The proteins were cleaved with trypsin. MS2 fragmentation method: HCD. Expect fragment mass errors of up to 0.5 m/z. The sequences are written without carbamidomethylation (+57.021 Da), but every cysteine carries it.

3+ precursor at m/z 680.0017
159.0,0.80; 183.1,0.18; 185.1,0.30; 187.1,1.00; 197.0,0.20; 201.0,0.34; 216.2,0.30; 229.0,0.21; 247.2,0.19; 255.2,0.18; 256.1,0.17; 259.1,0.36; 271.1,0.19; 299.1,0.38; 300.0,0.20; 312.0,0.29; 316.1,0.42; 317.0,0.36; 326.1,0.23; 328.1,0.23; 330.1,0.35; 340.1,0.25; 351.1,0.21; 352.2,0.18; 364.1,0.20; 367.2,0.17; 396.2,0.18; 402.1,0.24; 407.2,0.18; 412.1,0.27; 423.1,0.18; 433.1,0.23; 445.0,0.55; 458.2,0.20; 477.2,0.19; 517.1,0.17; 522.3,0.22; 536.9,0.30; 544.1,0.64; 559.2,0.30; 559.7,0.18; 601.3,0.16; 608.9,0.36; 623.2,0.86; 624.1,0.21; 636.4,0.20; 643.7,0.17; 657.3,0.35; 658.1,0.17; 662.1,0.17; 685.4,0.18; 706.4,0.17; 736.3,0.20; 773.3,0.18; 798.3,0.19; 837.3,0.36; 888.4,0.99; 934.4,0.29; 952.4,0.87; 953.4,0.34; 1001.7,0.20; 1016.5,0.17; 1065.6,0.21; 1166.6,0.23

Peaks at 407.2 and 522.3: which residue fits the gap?
A gap of 115.1 fits aspartate (D), residue mass 115.0.

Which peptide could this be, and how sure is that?
DAEEVISQTIDTITDM[Oxidation]IK, probability 0.99

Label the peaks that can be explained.
ion	m/z
a2	159.0
b2	187.1
b3	316.1
y3	407.2
b4	445.0
y4	522.3
b5 or b10^2	544.1
b11^2	601.3
y5	623.2
y5 iso1	624.1
b6	657.3
b6 iso1	658.1
y6	736.3
y7	837.3
y8-18	934.4
y8	952.4
y8 iso1	953.4
y9	1065.6
y10	1166.6